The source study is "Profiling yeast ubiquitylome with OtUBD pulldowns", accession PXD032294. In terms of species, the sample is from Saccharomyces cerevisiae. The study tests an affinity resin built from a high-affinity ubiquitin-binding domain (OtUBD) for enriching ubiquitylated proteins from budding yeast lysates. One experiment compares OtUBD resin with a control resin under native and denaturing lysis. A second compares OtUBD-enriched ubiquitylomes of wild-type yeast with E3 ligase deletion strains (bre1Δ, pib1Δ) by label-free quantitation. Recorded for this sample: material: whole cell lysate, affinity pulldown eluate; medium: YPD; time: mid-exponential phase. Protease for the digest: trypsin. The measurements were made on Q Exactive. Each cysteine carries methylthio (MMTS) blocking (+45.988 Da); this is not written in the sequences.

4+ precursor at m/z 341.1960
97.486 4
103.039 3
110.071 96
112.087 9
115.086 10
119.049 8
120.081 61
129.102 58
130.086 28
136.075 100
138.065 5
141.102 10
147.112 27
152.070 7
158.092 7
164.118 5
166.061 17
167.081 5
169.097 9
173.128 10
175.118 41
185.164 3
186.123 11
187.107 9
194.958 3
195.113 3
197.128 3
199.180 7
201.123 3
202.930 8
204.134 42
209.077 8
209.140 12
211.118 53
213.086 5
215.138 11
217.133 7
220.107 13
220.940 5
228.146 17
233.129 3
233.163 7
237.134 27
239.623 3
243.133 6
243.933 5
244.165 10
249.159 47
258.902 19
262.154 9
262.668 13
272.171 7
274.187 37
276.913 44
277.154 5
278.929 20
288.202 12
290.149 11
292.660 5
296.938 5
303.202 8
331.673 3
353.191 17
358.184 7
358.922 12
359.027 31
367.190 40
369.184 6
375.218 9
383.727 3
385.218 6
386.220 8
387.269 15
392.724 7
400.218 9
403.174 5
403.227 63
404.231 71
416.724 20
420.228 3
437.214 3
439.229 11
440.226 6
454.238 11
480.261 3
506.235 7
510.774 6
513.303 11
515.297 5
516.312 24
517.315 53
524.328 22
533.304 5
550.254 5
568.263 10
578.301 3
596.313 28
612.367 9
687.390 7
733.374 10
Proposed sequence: ARPDGVHVINVGK
Est. probability: 99%
Precursor mass error: -1.9 ppm | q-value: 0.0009 | Specificity: one end was not made by the enzyme | Order not fixed by the main ion series: A1-R2, P3-D4, G5-V6, I9-N10
Assignments: 110.071 -> imm H | 112.087 -> imm R-NH3 | 129.102 -> y1-H2O | 130.086 -> y1-NH3 | 147.112 -> y1 | 186.123 -> y2-H2O | 187.107 -> y2-NH3 | 204.134 -> y2 | 211.118 -> b2-NH3 | 228.146 -> b2 | 290.149 -> b6-NH3^2 | 303.202 -> y3 | 358.184 -> b7-H2O^2 | 367.190 -> b7^2 | 369.184 -> internal RPD | 375.218 -> y7-NH3^2 | 383.727 -> y7^2 | 400.218 -> y4-NH3 | 416.724 -> b8^2 | 440.226 -> b4 | 506.235 -> internal PDGVH | 510.774 -> y10-NH3^2 | 513.303 -> y5-NH3 | 578.301 -> b6-H2O | 596.313 -> b6 | 612.367 -> y6-NH3 | 733.374 -> b7